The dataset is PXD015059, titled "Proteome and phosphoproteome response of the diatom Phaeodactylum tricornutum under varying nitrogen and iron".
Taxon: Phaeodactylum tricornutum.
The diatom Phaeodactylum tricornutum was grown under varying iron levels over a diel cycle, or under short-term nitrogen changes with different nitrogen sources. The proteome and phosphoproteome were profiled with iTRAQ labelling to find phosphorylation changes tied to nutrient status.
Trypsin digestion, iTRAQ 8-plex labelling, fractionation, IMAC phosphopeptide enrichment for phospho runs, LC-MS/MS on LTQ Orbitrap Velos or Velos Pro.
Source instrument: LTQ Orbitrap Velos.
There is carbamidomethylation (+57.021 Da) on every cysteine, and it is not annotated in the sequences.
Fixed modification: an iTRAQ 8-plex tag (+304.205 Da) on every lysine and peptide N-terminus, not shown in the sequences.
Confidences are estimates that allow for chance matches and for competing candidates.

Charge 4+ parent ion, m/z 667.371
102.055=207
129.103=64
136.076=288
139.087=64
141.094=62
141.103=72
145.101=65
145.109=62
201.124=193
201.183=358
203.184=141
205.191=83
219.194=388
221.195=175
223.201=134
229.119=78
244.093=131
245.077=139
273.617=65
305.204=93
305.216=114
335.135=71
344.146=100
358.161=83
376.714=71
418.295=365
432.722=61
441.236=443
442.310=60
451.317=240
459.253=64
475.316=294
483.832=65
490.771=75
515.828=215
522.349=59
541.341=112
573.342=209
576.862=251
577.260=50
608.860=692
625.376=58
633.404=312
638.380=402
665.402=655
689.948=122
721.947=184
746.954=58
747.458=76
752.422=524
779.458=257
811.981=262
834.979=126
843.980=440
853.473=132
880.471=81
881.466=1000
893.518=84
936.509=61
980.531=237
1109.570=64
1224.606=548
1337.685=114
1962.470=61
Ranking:
- LGYNEVEDIIADM[Oxidation]KK	almost certain
Chemical formula: C97[13C]21H196N27[15N]3O36S; Calculated mass: 2665.4765 Da; Share of listed intensity explained: 76%; Observed mass: 2665.455 Da
Interpreted peaks: 102.06 immonium E | 136.08 immonium Y | 201.12 int(EV-CO) | 229.12 int(EV) | 244.09 int(NE) | 245.08 int(ED) | 305.22 intact tag | 335.14 int(GYN) | 344.15 int(VED) | 358.16 int(EVE) | 418.30 b1 | 442.31 y2^2+ | 451.32 y1 | 475.32 b2 | 483.83 y3-CH4SO^2+ | 515.83 y3^2+ | 541.34 y4-CH4SO^2+ | 573.34 y4^2+ | 576.86 y5-CH4SO^2+ | 608.86 y5^2+ | 633.40 y6-CH4SO^2+ | 638.38 b3 | 665.40 y6^2+ | 689.95 y7-CH4SO^2+ | 721.95 y7^2+ | 747.46 y8-CH4SO^2+ | 752.42 b4 | 779.46 y8^2+ | 811.98 y9-CH4SO^2+ | 834.98 y9-H2O^2+ | 843.98 y9^2+ | 853.47 a5 | 881.47 b5 | 893.52 y10^2+ | 980.53 b6 | 1109.57 b7 | 1224.61 b8 | 1337.69 b9